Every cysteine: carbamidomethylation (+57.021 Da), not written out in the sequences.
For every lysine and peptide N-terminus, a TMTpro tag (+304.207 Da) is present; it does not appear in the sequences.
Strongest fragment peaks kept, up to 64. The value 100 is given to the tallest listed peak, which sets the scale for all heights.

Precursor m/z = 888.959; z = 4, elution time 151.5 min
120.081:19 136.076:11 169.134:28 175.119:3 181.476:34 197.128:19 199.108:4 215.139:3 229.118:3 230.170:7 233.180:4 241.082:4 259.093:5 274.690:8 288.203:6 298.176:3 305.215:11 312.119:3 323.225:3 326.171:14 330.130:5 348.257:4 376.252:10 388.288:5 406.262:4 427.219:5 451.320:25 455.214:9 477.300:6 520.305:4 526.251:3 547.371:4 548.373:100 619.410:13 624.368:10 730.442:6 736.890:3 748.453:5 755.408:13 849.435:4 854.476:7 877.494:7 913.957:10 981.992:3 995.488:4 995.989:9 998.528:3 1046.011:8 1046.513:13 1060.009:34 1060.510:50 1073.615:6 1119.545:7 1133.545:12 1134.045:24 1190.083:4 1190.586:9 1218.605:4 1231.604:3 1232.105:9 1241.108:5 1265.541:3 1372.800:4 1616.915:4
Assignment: ATFMVGSYGPRPEEYEFLTPVEEAPK
P(correct): 0.99
Mods: only the fixed ones
Molecular formula: C151[13C]14H248N32[15N]4O48S
Calculated mass: 3551.8144 Da
Matched intensity: 82%
Bonds covered: 19 of 25
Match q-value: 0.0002
Ion assignments: y2 = 548.373, b16++ M+1 = 1060.510, b16++ = 1060.009, PV-CO internal = 169.134, y1 = 451.320, b17++ M+1 = 1134.045, PV internal = 197.128, Imm-F = 120.081, PVE internal = 326.171, y3 = 619.410, b4 = 755.408, b17++ = 1133.545, Imm-Y = 136.076, cleaved tag = 305.215, b3 = 624.368, b1 = 376.252, b14++ = 913.957, PVEE internal = 455.214, b19-NH3++ = 1232.105, b18++ M+1 = 1190.586, b15++ M+1 = 995.989, y2++ = 274.690, b5 = 854.476, y5 = 877.494, y7 = 1073.615, b2 = 477.300, y4-H2O = 730.442, EE internal = 259.093, EEA internal = 330.130, TPVE internal = 427.219, y4 = 748.453, EE-H2O internal = 241.082, b15++ = 995.488, TP internal = 199.108, b9 = 1218.605, b18++ = 1190.083, a1 = 348.257, b13++ = 849.435, VE internal = 229.118, PVEEA internal = 526.251, TPV internal = 298.176, b19-H2O++ = 1231.604, b7 = 998.528, LT internal = 215.139, EEA-H2O internal = 312.119

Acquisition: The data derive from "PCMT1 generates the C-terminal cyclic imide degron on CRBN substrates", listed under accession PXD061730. The study's record names Homo sapiens and Mus musculus. Experimental condition: run type: fraction series; material: hippocampus; tmt channels: wild type and Crbn knockout mice (4 each); fraction: 10. Cleaved with trypsin. Setup: Orbitrap Eclipse, HCD.